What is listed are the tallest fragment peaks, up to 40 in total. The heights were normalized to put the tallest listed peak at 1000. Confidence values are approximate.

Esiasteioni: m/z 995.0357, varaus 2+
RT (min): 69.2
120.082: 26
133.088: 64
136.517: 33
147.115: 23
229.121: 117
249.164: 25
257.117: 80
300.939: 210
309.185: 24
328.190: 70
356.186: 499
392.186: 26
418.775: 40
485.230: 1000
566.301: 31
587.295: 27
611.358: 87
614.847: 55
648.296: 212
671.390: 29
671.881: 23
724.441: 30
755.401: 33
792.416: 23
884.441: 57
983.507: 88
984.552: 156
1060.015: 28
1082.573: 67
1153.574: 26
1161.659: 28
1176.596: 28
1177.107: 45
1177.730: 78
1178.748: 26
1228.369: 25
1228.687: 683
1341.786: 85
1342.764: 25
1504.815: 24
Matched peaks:
147.115	y1
611.358	y5
724.441	y6
1228.687	y10
614.847	y10^2
671.390	y11^2
257.117	b2
356.186	b3
485.230	b4
648.296	b5
229.121	a2
328.190	a3
392.186	int. VEY
755.401	int. PFPYLH
120.082	Imm-F
Best match: (+27.99)-DIVEYIPFPYLHEVVK
Estimated probability: 90%
Calculated mass: 1988.0295 Da
Explained intensity: 70%
Bonds covered: 8 of 15
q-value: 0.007
Taxon: Carnobacterium divergens
Precursor neutral mass: 1988.057 Da
Residues the ladder does not order: D1-I2, P7-Y10, H12-V15

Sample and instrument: Sample details: material: bacterial cells; medium: meat simulation medium; time: exponential growth phase. Digestion: trypsin. Recorded with HCD fragmentation (instrument: Q Exactive HF-X).